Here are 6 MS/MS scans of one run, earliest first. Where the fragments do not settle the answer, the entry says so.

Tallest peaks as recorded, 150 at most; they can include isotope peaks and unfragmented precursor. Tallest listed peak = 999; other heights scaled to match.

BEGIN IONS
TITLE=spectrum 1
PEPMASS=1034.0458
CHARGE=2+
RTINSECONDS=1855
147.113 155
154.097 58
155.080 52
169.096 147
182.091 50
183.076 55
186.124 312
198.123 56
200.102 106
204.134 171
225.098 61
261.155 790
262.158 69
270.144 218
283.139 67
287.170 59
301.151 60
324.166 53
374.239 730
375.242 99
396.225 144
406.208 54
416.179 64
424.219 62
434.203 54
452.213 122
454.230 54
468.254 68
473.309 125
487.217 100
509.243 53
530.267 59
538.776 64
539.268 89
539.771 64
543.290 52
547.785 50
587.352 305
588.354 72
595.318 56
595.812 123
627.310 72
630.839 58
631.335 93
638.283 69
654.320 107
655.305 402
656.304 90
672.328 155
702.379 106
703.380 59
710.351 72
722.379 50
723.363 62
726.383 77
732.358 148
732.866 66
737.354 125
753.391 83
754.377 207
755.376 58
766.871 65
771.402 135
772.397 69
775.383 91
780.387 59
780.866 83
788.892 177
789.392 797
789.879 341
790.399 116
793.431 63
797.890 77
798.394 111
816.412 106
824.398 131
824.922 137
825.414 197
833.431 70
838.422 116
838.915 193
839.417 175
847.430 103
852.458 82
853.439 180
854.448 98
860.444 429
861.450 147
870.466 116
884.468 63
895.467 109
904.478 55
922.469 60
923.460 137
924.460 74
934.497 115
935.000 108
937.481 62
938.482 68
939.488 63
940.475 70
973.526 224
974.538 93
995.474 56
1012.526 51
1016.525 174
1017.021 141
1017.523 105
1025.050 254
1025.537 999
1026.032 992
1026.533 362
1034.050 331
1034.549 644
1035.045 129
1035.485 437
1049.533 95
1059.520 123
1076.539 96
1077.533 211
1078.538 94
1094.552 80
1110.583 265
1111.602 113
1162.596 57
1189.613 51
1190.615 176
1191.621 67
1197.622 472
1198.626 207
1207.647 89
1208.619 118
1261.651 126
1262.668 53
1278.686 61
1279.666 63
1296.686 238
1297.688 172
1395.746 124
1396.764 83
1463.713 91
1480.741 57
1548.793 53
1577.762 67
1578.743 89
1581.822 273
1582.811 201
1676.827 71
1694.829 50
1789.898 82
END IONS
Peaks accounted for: 147.113 y1, 204.134 y2, 261.155 y3, 374.239 y4, 473.309 y5, 587.352 y6, 702.379 y7, 860.444 y9, 973.526 y10, 1110.583 y11, 1197.622 y12, 1296.686 y13, 1395.746 y14, 1581.822 y16, 934.497 y18^2, 200.102 b2, 301.151 b3, 543.290 b5, 672.328 b6, 771.402 b7, 870.466 b8, 1094.552 b10, 547.785 b10^2, 1207.647 b11, 1278.686 b12, 1480.741 b14, 797.890 b15^2, 847.430 b16^2, 186.124 y2-18, 1279.666 y13-17, 182.091 b2-18, 183.076 b2-17, 283.139 b3-18, 468.254 b4-18, 654.320 b6-18, 655.305 b6-17, 753.391 b7-18, 754.377 b7-17, 852.458 b8-18, 853.439 b8-17, 940.475 b9-17, 1076.539 b10-18, 1077.533 b10-17, 538.776 b10-18^2, 539.268 b10-17^2, 1189.613 b11-18, 1190.615 b11-17, 595.318 b11-18^2, 595.812 b11-17^2, 1261.651 b12-17, 630.839 b12-18^2, 631.335 b12-17^2, 1463.713 b14-17, 732.358 b14-17^2, 1577.762 b15-17, 788.892 b15-18^2, 789.392 b15-17^2, 1676.827 b16-17, 838.422 b16-18^2, 838.915 b16-17^2, 1789.898 b17-17, 895.467 b17-17^2, 923.460 b18-18^2, 1025.050 p-18^2, 1025.537 p-17^2, 1034.050 p^2, 225.098 SH internal, 287.170 TK[Carbamidomethyl] internal, 324.166 VSH internal, 416.179 SDNV internal, 262.158 y3+i, 375.242 y4+i, 539.771 b10-17^2+i, 588.354 y6+i, 656.304 b6-17+i, 703.380 y7+i, 732.866 b14-17^2+i, 755.376 b7-17+i, 798.394 b15^2+i, 839.417 b16-17^2+i, 854.448 b8-17+i, 861.450 y9+i, 935.000 y18^2+i, 974.538 y10+i, 1026.032 p-17^2+i, 1026.533 p-17^2+2i, 1034.549 p^2+i, 1035.045 p^2+2i, 1078.538 b10-17+i, 1191.621 b11-17+i, 1198.626 y12+i, 1297.688 y13+i
Suggested sequence: QATK[Carbamidomethyl]GEVVSHIASDNVLGGK
Certainty: medium

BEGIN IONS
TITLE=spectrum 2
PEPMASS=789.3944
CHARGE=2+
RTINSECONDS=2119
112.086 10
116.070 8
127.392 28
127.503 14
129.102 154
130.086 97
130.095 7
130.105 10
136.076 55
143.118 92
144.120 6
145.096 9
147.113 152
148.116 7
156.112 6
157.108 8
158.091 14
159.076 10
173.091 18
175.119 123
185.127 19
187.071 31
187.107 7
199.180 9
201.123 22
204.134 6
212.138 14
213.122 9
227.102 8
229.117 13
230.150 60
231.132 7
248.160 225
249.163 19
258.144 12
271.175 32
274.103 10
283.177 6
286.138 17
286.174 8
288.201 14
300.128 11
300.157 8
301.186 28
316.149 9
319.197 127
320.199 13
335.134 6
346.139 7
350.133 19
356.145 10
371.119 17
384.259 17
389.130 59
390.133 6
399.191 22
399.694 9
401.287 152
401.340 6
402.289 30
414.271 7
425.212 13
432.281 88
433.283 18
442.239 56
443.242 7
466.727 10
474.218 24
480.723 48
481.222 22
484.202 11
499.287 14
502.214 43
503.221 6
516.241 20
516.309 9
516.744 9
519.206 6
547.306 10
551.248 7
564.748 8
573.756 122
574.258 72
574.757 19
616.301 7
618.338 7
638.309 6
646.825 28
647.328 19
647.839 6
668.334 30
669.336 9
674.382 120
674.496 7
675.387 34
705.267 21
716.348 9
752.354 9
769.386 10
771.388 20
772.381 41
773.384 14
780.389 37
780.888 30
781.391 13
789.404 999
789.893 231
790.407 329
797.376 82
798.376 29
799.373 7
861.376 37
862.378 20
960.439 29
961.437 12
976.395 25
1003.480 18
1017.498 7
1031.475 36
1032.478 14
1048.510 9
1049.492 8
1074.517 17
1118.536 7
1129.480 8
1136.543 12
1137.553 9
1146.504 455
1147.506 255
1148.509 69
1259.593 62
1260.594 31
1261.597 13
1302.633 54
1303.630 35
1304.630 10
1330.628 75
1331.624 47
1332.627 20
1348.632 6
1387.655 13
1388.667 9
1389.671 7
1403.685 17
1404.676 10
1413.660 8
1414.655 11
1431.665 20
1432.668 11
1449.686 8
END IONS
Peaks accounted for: 147.113 y1, 248.160 y2, 319.197 y3, 432.281 y4, 547.306 y5, 618.338 y6, 1136.543 y10, 646.825 y11^2, 286.138 b2, 442.239 b3, 668.334 b5, 797.376 b6, 399.191 b6^2, 960.439 b7, 480.723 b7^2, 1031.475 b8, 516.241 b8^2, 1146.504 b9, 573.756 b9^2, 1259.593 b10, 1330.628 b11, 1431.665 b12, 129.102 y1-18, 130.086 y1-17, 230.150 y2-18, 231.132 y2-17, 301.186 y3-18, 414.271 y4-18, 1118.536 y10-18, 638.309 y11-17^2, 425.212 b3-17, 1129.480 b9-17, 564.748 b9-18^2, 1413.660 b12-18, 1414.655 b12-17, 143.118 a1, 258.144 a2, 769.386 a6, 1003.480 a8, 1302.633 a11, 780.389 p-18^2, 145.096 AT-28 internal, 159.076 AD-28 internal, 173.091 AT internal, 185.127 IA internal, 187.071 AD internal, 201.123 DI-28 internal, 227.102 PE internal, 229.117 DI internal, 286.174 IAT internal, 300.157 ADI internal, 350.133 YAD internal, 356.145 PEE internal, 519.206 PEEY internal, 705.267 PEEYAD internal, 112.086 immonium R-17, 136.076 immonium Y, 130.105 y1-18+i, 144.120 a1+i, 148.116 y1+i, 249.163 y2+i, 320.199 y3+i, 399.694 b6^2+i, 433.283 y4+i, 443.242 b3+i, 481.222 b7^2+i, 516.744 b8^2+i, 574.258 b9^2+i, 574.757 b9^2+2i, 647.328 y11^2+i, 669.336 b5+i, 780.888 p-18^2+i, 781.391 p-18^2+2i, 798.376 b6+i, 799.373 b6+2i, 961.437 b7+i, 1032.478 b8+i, 1137.553 y10+i, 1147.506 b9+i, 1148.509 b9+2i, 1260.594 b10+i, 1261.597 b10+2i, 1303.630 a11+i, 1304.630 a11+2i, 1331.624 b11+i, 1332.627 b11+2i, 1432.668 b12+i
Suggested sequence: [Carbamidomethyl]-IDRPEEYADIATK
Certainty: low
Other candidates: ID[Carbamidomethyl]RPEEYADIATK (very low)

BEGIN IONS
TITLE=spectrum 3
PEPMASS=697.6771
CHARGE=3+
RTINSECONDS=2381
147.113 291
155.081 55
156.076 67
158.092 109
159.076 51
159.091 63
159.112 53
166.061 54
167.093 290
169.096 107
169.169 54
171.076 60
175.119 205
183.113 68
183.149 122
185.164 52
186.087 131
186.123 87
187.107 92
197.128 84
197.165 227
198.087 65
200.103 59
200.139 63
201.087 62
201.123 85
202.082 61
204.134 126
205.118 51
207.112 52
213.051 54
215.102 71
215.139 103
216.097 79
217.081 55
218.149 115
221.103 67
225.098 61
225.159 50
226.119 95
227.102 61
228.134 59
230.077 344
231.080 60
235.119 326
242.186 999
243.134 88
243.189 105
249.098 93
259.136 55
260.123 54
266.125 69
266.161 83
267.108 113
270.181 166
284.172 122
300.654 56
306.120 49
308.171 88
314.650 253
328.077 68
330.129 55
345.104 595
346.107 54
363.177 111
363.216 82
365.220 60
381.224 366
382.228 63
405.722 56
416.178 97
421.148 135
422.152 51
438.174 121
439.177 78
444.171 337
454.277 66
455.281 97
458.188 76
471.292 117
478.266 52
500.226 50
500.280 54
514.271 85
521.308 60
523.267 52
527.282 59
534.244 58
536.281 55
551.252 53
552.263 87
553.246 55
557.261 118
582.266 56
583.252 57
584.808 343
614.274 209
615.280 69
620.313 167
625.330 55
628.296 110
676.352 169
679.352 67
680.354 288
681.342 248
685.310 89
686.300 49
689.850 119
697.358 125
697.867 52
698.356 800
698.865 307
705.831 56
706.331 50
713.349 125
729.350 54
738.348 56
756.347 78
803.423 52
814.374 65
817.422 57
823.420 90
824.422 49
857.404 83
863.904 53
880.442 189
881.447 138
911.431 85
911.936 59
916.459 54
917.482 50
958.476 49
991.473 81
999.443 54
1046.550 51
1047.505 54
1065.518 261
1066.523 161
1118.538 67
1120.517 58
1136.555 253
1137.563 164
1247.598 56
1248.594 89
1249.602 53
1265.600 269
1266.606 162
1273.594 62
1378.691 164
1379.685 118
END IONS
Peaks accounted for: 147.113 y1, 284.172 y2, 381.224 y3, 676.352 y6, 823.420 y7, 880.442 y8, 1065.518 y10, 1136.555 y11, 1265.600 y12, 1378.691 y13, 689.850 y13^2, 911.431 y17^2, 270.181 b2, 614.274 b5, 713.349 b6, 266.161 y2-18, 363.216 y3-18, 991.473 y9-17, 1047.505 y10-18, 1118.538 y11-18, 1247.598 y12-18, 242.186 a2, 330.129 DDV internal, 345.104 NDD internal, 444.171 NDDV internal, 458.188 INDD internal, 243.189 a2+i, 346.107 NDD internal+i, 382.228 y3+i, 615.280 b5+i, 824.422 y7+i, 881.447 y8+i, 911.936 y17^2+i, 1066.523 y10+i, 1137.563 y11+i, 1266.606 y12+i, 1379.685 y13+i
Suggested sequence: [Carbamidomethyl]-VINDDVIEAGQGFGTHPHK
Certainty: medium

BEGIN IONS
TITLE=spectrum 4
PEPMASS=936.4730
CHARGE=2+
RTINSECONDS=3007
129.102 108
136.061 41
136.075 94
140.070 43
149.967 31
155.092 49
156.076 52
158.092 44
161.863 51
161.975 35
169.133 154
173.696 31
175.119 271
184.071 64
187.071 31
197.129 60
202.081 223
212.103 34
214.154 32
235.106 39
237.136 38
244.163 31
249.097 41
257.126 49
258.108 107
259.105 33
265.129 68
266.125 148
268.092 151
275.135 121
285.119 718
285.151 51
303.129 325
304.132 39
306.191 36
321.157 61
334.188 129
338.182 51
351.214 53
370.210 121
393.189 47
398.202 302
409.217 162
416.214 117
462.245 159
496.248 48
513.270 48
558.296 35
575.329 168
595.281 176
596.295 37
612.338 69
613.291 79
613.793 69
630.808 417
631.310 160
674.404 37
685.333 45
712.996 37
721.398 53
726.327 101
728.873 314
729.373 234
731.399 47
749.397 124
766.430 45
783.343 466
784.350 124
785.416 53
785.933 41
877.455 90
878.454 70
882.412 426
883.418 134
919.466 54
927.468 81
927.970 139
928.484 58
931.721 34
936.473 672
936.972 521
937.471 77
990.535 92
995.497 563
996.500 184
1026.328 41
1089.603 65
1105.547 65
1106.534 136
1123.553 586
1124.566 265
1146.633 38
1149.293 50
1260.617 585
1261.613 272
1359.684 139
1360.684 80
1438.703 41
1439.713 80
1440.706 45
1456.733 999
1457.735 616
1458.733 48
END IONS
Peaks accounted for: 175.119 y1, 338.182 y2, 409.217 y3, 595.281 y5, 726.327 y6, 783.343 y7, 882.412 y8, 995.497 y9, 1123.553 y10, 1260.617 y11, 630.808 y11^2, 1359.684 y12, 1456.733 y13, 728.873 y13^2, 785.416 y14^2, 202.081 b2, 303.129 b3, 416.214 b4, 513.270 b5, 612.338 b6, 749.397 b7, 877.455 b8, 990.535 b9, 1089.603 b10, 1146.633 b11, 158.092 y1-17, 321.157 y2-17, 1105.547 y10-18, 1106.534 y10-17, 1438.703 y13-18, 1439.713 y13-17, 184.071 b2-18, 285.119 b3-18, 398.202 b4-18, 275.135 a3, 721.398 a7, 927.468 p-18^2, 927.970 p-17^2, 936.473 p^2, 169.133 PV-28 internal, 187.071 GE internal, 197.129 PV internal, 235.106 AY internal, 237.136 VH internal, 258.108 GEA internal, 266.125 HQ internal, 334.188 PVH internal, 462.245 PVHQ internal, 575.329 PVHQI internal, 136.075 immonium Y, 304.132 b3+i, 631.310 y11^2+i, 729.373 y13^2+i, 784.350 y7+i, 878.454 b8+i, 883.418 y8+i, 936.972 p^2+i, 937.471 p^2+2i, 996.500 y9+i, 1124.566 y10+i, 1261.613 y11+i, 1360.684 y12+i, 1440.706 y13-17+i, 1457.735 y13+i, 1458.733 y13+2i
Suggested sequence: [Carbamidomethyl]-SGTLPVHQIVGMGEAYR
Certainty: medium

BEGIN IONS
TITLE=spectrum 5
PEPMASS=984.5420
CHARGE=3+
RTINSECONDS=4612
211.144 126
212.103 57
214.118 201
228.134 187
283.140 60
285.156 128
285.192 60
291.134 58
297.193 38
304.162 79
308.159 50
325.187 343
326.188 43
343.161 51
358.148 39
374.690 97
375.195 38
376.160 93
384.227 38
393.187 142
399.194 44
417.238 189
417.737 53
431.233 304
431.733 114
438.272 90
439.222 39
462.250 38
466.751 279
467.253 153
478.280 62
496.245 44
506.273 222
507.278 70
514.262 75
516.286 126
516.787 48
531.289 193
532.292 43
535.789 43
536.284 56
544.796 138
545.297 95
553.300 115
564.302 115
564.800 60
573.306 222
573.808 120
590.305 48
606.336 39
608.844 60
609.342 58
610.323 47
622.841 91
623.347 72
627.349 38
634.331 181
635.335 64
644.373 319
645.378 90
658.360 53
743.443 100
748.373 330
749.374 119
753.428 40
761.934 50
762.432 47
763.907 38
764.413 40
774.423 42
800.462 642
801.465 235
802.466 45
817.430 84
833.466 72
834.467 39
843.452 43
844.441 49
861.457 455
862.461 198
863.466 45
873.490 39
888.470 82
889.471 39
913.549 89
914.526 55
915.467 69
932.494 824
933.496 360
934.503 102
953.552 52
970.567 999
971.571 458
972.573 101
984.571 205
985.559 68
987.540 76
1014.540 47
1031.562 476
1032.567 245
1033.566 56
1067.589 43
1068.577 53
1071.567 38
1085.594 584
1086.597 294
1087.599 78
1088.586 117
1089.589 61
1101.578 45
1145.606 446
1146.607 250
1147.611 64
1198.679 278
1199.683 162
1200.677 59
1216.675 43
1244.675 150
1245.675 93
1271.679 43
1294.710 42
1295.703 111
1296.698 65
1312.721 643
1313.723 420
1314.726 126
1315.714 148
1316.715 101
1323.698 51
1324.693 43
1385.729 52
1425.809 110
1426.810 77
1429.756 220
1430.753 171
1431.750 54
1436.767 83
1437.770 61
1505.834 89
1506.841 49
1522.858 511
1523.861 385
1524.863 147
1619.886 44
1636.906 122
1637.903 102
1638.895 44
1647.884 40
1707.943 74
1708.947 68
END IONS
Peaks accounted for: 304.162 y2, 531.289 y4, 644.373 y5, 743.443 y6, 800.462 y7, 913.549 y8, 970.567 y9, 1085.594 y10, 1198.679 y11, 1312.721 y12, 1425.809 y13, 1522.858 y14, 761.934 y14^2, 1636.906 y15, 1707.943 y16, 393.187 b3, 506.273 b4, 634.331 b5, 748.373 b6, 374.690 b6^2, 861.457 b7, 431.233 b7^2, 932.494 b8, 466.751 b8^2, 1031.562 b9, 516.286 b9^2, 1088.586 b10, 544.796 b10^2, 1145.606 b11, 573.306 b11^2, 1244.675 b12, 622.841 b12^2, 1315.714 b13, 658.360 b13^2, 1429.756 b14, 763.907 b15^2, 514.262 y4-17, 627.349 y5-17, 1067.589 y10-18, 1068.577 y10-17, 1294.710 y12-18, 1295.703 y12-17, 1505.834 y14-17, 1619.886 y15-17, 843.452 b7-18, 915.467 b8-17, 1014.540 b9-17, 1071.567 b10-17, 535.789 b10-18^2, 536.284 b10-17^2, 564.302 b11-18^2, 228.134 a2, 478.280 a4, 606.336 a5, 833.466 a7, 1216.675 a12, 211.144 PI internal, 212.103 NP internal, 214.118 VGG internal, 283.140 ANP internal, 285.156 VAN internal, 325.187 NPI internal, 343.161 NLD internal, 384.227 GVLN internal, 438.272 PINL internal, 553.300 PINLD internal, 590.305 PHIQN internal, 610.323 PINLDG internal, 326.188 NPI internal+i, 375.195 b6^2+i, 431.733 b7^2+i, 467.253 b8^2+i, 507.278 b4+i, 516.787 b9^2+i, 532.292 y4+i, 545.297 b10^2+i, 564.800 b11-18^2+i, 573.808 b11^2+i, 623.347 b12^2+i, 635.335 b5+i, 645.378 y5+i, 749.374 b6+i, 762.432 y14^2+i, 764.413 b15^2+i, 801.465 y7+i, 802.466 y7+2i, 834.467 a7+i, 862.461 b7+i, 863.466 b7+2i, 933.496 b8+i, 934.503 b8+2i, 971.571 y9+i, 972.573 y9+2i, 1032.567 b9+i, 1033.566 b9+2i, 1086.597 y10+i, 1087.599 y10+2i, 1089.589 b10+i, 1146.607 b11+i, 1147.611 b11+2i, 1199.683 y11+i, 1200.677 y11+2i, 1245.675 b12+i, 1296.698 y12-17+i, 1313.723 y12+i, 1314.726 y12+2i, 1316.715 b13+i, 1426.810 y13+i, 1430.753 b14+i, 1431.750 b14+2i, 1506.841 y14-17+i, 1523.861 y14+i, 1524.863 y14+2i, 1637.903 y15+i, 1638.895 y15+2i, 1708.947 y16+i
Suggested sequence: [Carbamidomethyl]-TPHIQNLAVGGVANPINLDGLGVLNLER
Certainty: medium

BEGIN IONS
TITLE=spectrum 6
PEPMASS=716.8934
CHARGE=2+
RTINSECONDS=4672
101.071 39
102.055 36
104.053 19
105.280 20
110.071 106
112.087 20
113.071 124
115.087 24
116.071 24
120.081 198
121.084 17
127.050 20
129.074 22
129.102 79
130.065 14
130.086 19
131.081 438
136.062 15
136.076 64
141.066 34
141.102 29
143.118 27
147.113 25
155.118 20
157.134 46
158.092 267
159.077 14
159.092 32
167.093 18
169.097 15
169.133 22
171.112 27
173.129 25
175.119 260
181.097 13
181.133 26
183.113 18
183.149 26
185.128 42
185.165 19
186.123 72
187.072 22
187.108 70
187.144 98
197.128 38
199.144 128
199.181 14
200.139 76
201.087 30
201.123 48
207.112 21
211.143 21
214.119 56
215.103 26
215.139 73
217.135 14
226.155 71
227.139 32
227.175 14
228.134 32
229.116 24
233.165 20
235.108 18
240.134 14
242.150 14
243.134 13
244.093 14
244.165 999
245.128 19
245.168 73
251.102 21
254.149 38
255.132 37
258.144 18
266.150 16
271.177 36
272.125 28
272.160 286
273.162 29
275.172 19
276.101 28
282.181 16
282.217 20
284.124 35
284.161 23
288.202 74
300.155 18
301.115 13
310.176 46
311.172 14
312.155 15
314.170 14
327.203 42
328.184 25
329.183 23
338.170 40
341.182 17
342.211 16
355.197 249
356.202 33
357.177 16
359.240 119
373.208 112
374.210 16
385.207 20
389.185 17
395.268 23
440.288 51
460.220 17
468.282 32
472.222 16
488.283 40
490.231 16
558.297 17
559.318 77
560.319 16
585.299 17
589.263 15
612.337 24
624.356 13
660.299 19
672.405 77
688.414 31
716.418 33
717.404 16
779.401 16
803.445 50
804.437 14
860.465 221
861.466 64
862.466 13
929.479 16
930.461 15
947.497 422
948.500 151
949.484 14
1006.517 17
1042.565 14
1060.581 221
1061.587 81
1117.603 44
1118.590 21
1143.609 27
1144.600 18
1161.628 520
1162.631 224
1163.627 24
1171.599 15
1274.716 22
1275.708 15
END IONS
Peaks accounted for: 175.119 y1, 288.202 y2, 359.240 y3, 488.283 y4, 559.318 y5, 672.405 y6, 803.445 y7, 860.465 y8, 947.497 y9, 1060.581 y10, 1161.628 y11, 1274.716 y12, 159.077 b1, 272.160 b2, 373.208 b3, 158.092 y1-17, 271.177 y2-17, 342.211 y3-17, 929.479 y9-18, 1042.565 y10-18, 1143.609 y11-18, 254.149 b2-18, 355.197 b3-18, 468.282 b4-18, 612.337 b6-18, 131.081 a1, 244.165 a2, 157.134 LA-28 internal, 173.129 LS-28 internal, 183.113 LS-18 internal, 185.128 LA internal, 187.144 LT-28 internal, 197.128 LT-18 internal, 201.087 AE internal, 201.123 LS internal, 215.139 LT internal, 240.134 LSG-18 internal, 258.144 LSG internal, 272.125 AEA internal, 276.101 SGM internal, 314.170 LAE internal, 385.207 LAEA internal, 389.185 LSGM internal, 102.055 immonium E, 104.053 immonium M, 112.087 immonium R-17, 245.168 a2+i, 273.162 b2+i, 356.202 b3-18+i, 374.210 b3+i, 560.319 y5+i, 861.466 y8+i, 862.466 y8+2i, 948.500 y9+i, 1061.587 y10+i, 1162.631 y11+i, 1163.627 y11+2i, 1275.708 y12+i
Suggested sequence: [Carbamidomethyl]-TLTLSGMLAEAIR
Certainty: medium

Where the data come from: Organism of origin: Escherichia coli. Proteolytic enzyme: trypsin. Mass spectrometer Q Exactive, fragmentation HCD.